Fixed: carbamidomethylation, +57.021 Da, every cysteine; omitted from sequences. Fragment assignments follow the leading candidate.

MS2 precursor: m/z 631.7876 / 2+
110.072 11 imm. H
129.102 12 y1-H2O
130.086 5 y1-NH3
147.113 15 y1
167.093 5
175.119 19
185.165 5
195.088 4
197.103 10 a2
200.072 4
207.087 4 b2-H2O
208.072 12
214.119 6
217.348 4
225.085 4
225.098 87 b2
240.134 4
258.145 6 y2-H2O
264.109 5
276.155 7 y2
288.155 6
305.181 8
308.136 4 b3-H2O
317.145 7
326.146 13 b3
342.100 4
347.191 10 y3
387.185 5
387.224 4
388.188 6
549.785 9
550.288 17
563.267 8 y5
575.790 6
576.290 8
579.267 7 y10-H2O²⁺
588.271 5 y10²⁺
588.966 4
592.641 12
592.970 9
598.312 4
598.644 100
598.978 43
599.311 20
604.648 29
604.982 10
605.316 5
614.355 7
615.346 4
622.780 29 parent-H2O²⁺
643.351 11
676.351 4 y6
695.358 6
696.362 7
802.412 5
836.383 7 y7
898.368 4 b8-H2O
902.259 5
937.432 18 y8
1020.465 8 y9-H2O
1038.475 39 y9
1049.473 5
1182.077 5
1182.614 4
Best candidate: SHTTCISEAEK
P(correct): 0.99
PTMs: only the fixed ones
Calculated mass: 1261.5609 Da
Mass error: -0.2 ppm
Explained intensity: 42%
Protein's organism: Phaffia rhodozyma
Precursor neutral mass: 1261.561 Da

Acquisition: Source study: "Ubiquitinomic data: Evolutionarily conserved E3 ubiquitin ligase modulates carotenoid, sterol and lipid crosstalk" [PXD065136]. The sample under study is from Phaffia rhodozyma. Sample conditions: strain: CBS 6938; genotype: wild type; material: cells; time: 12 h culture; extract: K-ε-GG ubiquitin remnant peptide enrichment. Protein digestion was performed with trypsin. Fragmentation by HCD; spectra measured on Q Exactive HF-X.